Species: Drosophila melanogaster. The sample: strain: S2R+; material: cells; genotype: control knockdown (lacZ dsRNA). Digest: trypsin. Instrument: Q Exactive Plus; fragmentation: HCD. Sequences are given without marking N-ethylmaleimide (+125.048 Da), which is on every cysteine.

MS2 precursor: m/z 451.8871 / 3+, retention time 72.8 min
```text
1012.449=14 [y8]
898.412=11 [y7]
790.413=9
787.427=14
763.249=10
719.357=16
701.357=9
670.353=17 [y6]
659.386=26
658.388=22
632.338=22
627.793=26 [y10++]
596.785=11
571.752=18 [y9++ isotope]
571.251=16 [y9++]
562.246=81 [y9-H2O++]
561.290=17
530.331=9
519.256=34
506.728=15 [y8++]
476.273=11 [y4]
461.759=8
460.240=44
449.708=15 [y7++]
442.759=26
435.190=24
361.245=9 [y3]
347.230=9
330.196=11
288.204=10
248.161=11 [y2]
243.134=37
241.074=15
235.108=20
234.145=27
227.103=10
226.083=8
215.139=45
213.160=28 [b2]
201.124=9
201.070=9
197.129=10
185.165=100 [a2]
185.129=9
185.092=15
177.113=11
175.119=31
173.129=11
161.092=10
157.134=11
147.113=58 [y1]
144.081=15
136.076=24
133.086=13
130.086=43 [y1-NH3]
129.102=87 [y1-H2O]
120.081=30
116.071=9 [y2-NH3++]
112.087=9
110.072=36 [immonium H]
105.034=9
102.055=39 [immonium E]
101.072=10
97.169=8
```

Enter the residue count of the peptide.
11 amino acid residues.

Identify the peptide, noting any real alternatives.
VIENCGHDLTK - 99%
Likely interfering peptide: KGFGELSATPESK [z=3] - 234.145 -> y2; 460.240 -> y4; 519.256 -> b5; 561.290 -> y5; 632.338 -> b6; 719.357 -> y7; 790.413 -> b8